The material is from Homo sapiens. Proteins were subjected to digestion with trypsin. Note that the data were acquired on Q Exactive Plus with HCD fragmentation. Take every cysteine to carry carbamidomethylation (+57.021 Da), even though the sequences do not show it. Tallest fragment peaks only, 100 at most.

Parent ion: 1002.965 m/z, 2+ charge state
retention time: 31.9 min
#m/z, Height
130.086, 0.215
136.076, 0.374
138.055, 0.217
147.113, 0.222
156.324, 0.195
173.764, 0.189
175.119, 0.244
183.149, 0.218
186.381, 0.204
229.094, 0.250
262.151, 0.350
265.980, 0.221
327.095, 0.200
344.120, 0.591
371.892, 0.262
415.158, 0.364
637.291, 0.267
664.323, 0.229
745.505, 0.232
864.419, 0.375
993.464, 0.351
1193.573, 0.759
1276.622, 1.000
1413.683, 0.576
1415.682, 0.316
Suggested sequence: NNDALHM(ox)SLESLICESR
Estimated confidence: 0.99
Mods: oxidation on M7; Elemental formula: C80H133N25O31S2; Theoretical neutral mass: 2003.9041 Da; Bonds covered: 8 of 16; Measured neutral mass: 2003.915 Da; Residues whose order the peaks leave open: L5-M7, S8-L9, S11-E15
Explained peaks: 175.119 is y1 | 229.094 is b2 | 262.151 is y2 | 327.095 is b3-NH3 | 344.120 is b3 | 415.158 is b4 | 864.419 is y7 | 993.464 is y8 | 1193.573 is y10 | 1276.622 is y11-CH4SO | 1413.683 is y12-CH4SO